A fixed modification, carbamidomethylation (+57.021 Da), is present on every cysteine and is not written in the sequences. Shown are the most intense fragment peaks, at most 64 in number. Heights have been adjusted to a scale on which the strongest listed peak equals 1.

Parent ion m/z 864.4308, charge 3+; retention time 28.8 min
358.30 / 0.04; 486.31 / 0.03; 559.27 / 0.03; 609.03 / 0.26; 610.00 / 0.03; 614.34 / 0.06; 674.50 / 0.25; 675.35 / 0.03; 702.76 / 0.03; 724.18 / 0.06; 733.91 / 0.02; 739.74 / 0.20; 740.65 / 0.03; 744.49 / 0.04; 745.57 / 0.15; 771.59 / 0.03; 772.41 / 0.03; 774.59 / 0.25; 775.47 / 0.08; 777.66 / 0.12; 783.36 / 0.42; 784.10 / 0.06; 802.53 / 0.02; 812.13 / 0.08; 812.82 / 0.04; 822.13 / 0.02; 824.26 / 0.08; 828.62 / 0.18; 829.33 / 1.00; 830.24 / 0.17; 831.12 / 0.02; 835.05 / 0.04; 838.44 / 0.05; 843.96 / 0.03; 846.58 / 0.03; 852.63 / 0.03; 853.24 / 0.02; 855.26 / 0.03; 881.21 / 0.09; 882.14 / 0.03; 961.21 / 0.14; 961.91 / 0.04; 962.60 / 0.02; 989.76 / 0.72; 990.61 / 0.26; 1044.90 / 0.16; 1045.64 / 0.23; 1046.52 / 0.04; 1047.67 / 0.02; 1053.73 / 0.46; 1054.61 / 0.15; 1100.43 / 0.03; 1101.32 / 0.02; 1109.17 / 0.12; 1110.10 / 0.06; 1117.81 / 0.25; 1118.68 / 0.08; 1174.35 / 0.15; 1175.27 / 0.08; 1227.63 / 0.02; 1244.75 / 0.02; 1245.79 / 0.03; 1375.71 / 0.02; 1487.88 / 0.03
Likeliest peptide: MLLQQGCNVTVMPASSTVDDIRR (secure)
Modifications: only the fixed ones
Theoretical neutral mass: 2590.2666 Da
Precursor error: +1.5 ppm
Intensity explained: 50%
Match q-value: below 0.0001
Protein: Carbamoyl phosphate synthase small chain (carA, A0AAC9QTG3)
Position in protein: 197-219
Species: Eubacterium limosum
Precursor neutral mass: 2590.271 Da
Marked peaks: [(358.30, "b3"), (486.31, "b4"), (559.27, "y4"), (609.03, "y11++"), (674.50, "y5"), (675.35, "y5 iso1"), (724.18, "y13++"), (745.57, "y20+++"), (772.41, "b14++"), (774.59, "y14++"), (783.36, "y21+++"), (824.26, "y15++"), (881.21, "y16++"), (961.21, "y17++"), (989.76, "y18++"), (1044.90, "y19-H2O++ or b9"), (1053.73, "y19++"), (1117.81, "y20++"), (1174.35, "y21++"), (1227.63, "b11-NH3"), (1244.75, "b11"), (1375.71, "b12")]

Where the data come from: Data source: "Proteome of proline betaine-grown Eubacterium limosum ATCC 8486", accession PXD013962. Sample source (organism): Eubacterium limosum. Sample conditions: strain: ATCC 8486; material: cells; medium: defined medium with 50 mM proline betaine; treatment: growth substrate proline betaine. Protein digestion was performed with trypsin. Run on Orbitrap Fusion. Low-resolution MS/MS; allow 0.5 m/z on fragment masses.